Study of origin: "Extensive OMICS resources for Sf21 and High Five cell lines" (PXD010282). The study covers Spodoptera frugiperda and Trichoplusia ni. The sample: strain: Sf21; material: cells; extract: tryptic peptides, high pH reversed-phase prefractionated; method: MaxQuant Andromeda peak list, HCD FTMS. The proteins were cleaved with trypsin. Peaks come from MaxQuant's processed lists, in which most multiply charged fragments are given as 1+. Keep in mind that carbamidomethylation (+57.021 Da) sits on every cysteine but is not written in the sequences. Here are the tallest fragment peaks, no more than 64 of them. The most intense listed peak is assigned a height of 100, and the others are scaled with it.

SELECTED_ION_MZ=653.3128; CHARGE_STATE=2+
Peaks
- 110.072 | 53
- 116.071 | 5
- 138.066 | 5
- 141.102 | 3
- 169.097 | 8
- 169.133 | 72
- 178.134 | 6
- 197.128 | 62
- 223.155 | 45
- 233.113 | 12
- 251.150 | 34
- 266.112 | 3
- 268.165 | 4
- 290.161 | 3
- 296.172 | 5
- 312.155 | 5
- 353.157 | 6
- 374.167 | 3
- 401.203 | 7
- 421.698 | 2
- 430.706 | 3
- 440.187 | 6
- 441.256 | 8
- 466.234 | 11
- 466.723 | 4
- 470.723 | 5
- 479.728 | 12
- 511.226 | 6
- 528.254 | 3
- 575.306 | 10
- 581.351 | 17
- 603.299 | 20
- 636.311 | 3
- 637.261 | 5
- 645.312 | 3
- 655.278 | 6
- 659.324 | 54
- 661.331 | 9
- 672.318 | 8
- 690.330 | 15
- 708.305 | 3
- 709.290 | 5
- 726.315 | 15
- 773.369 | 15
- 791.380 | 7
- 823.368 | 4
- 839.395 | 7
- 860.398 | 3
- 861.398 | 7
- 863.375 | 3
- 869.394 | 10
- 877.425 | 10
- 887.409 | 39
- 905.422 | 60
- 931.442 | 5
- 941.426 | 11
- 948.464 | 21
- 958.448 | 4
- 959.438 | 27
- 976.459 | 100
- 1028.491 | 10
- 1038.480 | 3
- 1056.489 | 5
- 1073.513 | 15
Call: HITNHSTNAPVD - 99%
Molecular formula: C54H84N18O20; Mass error: +0.1 ppm; Share of listed intensity explained: 74%; Bonds covered: 7 of 11; Termini: one end was not made by the enzyme
Explained peaks:
mz,ion
110.072,Imm-H
141.102,int(AP-CO)
169.097,int(AP)
169.133,int(PV-CO)
197.128,int(PV)
223.155,a2
233.113,y2
251.150,b2
268.165,int(APV)
312.155,y3-H2O
353.157,int(TNH)
374.167,int(STNA)
401.203,y4
440.187,int(TNHS)
479.728,b9-H2O++
528.254,b10-H2O++
575.306,a5
603.299,b5
672.318,b6-H2O
690.330,b6
773.369,b7-H2O
791.380,b7
877.425,a8
887.409,b8-H2O
905.422,b8
948.464,a9
958.448,b9-H2O
959.438,b9-NH3
976.459,b9
1056.489,b10-NH3
1073.513,b10